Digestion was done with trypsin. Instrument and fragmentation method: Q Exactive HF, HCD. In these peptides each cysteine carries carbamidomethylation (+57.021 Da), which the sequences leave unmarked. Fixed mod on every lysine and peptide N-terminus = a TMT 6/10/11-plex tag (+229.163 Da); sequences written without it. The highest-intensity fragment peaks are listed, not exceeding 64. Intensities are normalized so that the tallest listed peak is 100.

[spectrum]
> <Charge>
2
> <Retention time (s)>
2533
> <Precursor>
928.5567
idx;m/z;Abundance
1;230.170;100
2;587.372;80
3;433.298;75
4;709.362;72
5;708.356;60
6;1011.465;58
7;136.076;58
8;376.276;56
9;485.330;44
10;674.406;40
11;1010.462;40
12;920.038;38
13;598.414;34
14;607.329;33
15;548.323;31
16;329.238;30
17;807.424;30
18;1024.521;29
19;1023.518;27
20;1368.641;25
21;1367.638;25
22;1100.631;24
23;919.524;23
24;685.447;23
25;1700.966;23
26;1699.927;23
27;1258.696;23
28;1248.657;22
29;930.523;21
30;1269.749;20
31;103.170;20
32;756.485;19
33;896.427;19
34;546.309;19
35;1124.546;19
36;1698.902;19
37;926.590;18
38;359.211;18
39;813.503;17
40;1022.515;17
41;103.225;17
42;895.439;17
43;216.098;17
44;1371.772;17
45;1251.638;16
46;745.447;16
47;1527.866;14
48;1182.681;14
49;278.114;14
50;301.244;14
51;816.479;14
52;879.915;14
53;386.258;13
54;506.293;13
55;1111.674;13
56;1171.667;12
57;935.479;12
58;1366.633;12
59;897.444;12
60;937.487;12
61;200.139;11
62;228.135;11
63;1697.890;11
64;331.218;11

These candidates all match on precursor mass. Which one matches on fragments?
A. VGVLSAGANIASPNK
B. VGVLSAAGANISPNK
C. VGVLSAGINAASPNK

Answer: C
Looking at matched b and y ions, we get 19 for A, 16 for B and 21 for C.

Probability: 0.99
Assignments:
  216.098 int SAG
  230.170 cleaved tag
  301.244 a1
  329.238 b1
  376.276 y1
  386.258 b2
  485.330 b3
  587.372 y3
  598.414 b4
  674.406 y4
  685.447 b5
  745.447 y5
  756.485 b6
  813.503 b7
  816.479 y6
  920.038 parent-17^2+
  926.590 b8
  930.523 y7
  1100.631 y9
  1111.674 b10
  1171.667 y10
  1258.696 y11
  1269.749 b12
  1371.772 y12
  1527.866 y14